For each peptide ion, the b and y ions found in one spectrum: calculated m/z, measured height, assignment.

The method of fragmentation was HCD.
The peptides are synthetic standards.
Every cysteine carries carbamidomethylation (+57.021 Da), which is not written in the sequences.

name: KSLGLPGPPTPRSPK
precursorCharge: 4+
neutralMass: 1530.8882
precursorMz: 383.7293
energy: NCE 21
peaks:
  147.113: 0.01  # y1
  216.134: 0.01  # b2
  244.166: 0.01  # y2
  292.679: 0.01  # y5^2
  293.840: 0.06  # y8^3
  298.692: 0.01  # b6^2
  327.203: 0.01  # b7^2
  329.218: 0.01  # b3
  331.198: 0.01  # y3
  345.198: 1.00  # y10^3
  386.240: 0.28  # b4
  391.730: 0.07  # y7^2
  440.256: 0.38  # y8^2
  468.767: 0.27  # y9^2
  499.324: 0.32  # b5
  517.293: 0.50  # y10^2
  584.352: 0.04  # y5
  653.398: 0.03  # b7
  685.399: 0.01  # y6
  782.452: 0.07  # y7
  879.505: 0.01  # y8
  936.526: 0.01  # y9

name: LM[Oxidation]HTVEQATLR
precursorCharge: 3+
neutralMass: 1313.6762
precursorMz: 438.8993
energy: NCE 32
peaks:
  175.119: 0.42  # y1
  195.129: 0.03  # y3^2
  199.596: 0.01  # b3^2
  230.648: 0.01  # y4^2
  250.120: 0.05  # b4^2
  261.127: 0.04  # b2
  288.203: 0.29  # y2
  299.655: 0.02  # b5^2
  364.176: 0.09  # b6^2
  389.251: 0.73  # y3
  398.186: 0.18  # b3
  428.205: 0.03  # b7^2
  460.288: 1.00  # y4
  499.233: 0.28  # b4
  527.786: 0.01  # y9^2
  588.346: 0.47  # y5
  598.302: 0.13  # b5
  601.303: 0.02  # y10^2
  717.389: 0.24  # y6
  727.344: 0.12  # b6
  816.457: 0.04  # y7
  855.403: 0.03  # b7
  917.505: 0.04  # y8

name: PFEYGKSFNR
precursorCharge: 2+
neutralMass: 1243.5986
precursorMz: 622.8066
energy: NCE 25
peaks:
  175.119: 0.10  # y1
  245.128: 0.68  # b2
  289.162: 0.04  # y2
  354.693: 0.02  # y6^2
  374.171: 0.81  # b3
  436.225: 0.18  # y7^2
  436.230: 0.18  # y3
  500.746: 0.58  # y8^2
  523.262: 0.49  # y4
  537.234: 0.31  # b4
  574.280: 1.00  # y9^2
  594.256: 0.08  # b5
  651.357: 0.23  # y5
  708.379: 0.87  # y6
  722.351: 0.19  # b6
  809.383: 0.04  # b7
  871.442: 0.90  # y7
  956.451: 0.01  # b8
  1000.485: 0.88  # y8
  1070.494: 0.04  # b9
  1147.553: 0.23  # y9

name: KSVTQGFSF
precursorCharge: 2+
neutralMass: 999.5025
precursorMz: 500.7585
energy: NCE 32
peaks:
  166.086: 1.00  # y1
  253.118: 0.31  # y2
  315.203: 0.03  # b3
  544.309: 0.04  # b5
  601.330: 0.12  # b6
  748.399: 0.15  # b7

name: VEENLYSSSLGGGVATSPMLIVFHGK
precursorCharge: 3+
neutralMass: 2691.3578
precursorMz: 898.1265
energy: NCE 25
peaks:
  147.113: 0.11  # y1
  204.134: 0.10  # y2
  229.118: 0.54  # b2
  341.193: 0.17  # y3
  358.161: 0.23  # b3
  472.204: 0.21  # b4
  488.262: 0.24  # y4
  521.299: 0.34  # y9^2
  564.815: 0.09  # y10^2
  585.288: 0.42  # b5
  587.330: 0.27  # y5
  650.858: 0.22  # y12^2
  700.392: 0.17  # y13^2
  700.414: 0.17  # y6
  748.351: 0.20  # b6
  757.413: 0.10  # y15^2
  785.924: 0.31  # y16^2
  842.466: 0.20  # y17^2
  885.982: 0.14  # y18^2
  929.498: 0.32  # y19^2
  973.014: 0.64  # y20^2
  1041.591: 0.55  # y9
  1054.546: 1.00  # y21^2
  1111.088: 0.17  # y22^2
  1128.623: 0.23  # y10
  1168.109: 0.13  # y23^2
  1229.671: 0.26  # y11
  1232.631: 0.28  # y24^2
  1300.708: 0.41  # y12